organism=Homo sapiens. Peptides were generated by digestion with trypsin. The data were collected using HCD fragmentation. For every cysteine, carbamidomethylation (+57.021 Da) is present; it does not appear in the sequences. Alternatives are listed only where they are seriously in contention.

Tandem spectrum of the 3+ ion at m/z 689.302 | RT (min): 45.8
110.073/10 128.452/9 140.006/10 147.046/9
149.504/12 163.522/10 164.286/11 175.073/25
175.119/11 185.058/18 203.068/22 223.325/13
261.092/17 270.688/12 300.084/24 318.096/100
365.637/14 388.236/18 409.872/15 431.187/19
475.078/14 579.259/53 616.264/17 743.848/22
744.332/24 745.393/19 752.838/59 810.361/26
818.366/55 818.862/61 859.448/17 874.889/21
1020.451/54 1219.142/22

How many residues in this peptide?
Residue count: 17.

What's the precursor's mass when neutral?
M = (m/z − 1.00728) × 3 = 2064.884 Da.

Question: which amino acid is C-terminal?
R = arginine.

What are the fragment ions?
318.10 b3, 818.86 y13^2 iso1, 752.84 y12^2, 818.37 y13^2, 1020.45 y8, 579.26 y9^2, 175.07 a2, 744.33 y12-NH3^2, 300.08 b3-H2O, 203.07 b2, 874.89 y14^2, 745.39 y6, 185.06 b2-H2O, 388.24 y3, 261.09 internal-ME, 175.12 y1, 110.07 H immonium

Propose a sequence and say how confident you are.
DSDLMEAFHCN(+0.98)QTQVNR
Match confidence: strong, 90%

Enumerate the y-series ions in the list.
y1, y3, y6, y8, y9, y12, y13 and y14.

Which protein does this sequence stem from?
Cell cycle checkpoint protein RAD1 (RAD1, O60671), residues 206 to 222.

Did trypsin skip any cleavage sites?
No.

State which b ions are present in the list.
b2 and b3.